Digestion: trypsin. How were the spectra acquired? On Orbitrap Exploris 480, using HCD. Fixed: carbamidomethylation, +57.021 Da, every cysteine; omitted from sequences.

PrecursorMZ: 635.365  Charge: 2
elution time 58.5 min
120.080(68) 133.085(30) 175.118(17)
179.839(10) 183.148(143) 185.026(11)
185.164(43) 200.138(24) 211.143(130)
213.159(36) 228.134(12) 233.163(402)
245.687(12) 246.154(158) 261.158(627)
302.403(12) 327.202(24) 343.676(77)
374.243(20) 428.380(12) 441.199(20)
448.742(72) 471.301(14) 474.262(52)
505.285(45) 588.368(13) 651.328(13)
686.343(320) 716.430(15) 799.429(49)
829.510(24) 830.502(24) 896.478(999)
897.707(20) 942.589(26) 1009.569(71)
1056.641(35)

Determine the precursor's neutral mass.
It comes to 1268.715 Da, via (m/z − 1.00728) × 2.

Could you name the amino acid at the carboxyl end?
The residue is arginine (R).

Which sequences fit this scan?
IFIPLPDIDAR
Confidence in the match: almost certain, 99%

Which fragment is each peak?
immonium F 120.080, y(1) 175.118, IP-CO internal 183.148, IP internal 211.143, a(2) 233.163, y(2) 246.154, b(2) 261.158, y(6) 2+ 343.676, b(3) 374.243, PDID internal 441.199, y(8) 2+ 448.742, b(4) 471.301, y(4) 474.262, y(9) 2+ 505.285, PLPDID internal 651.328, y(6) 686.343, y(7) 799.429, y(8) 896.478, y(9) 1009.569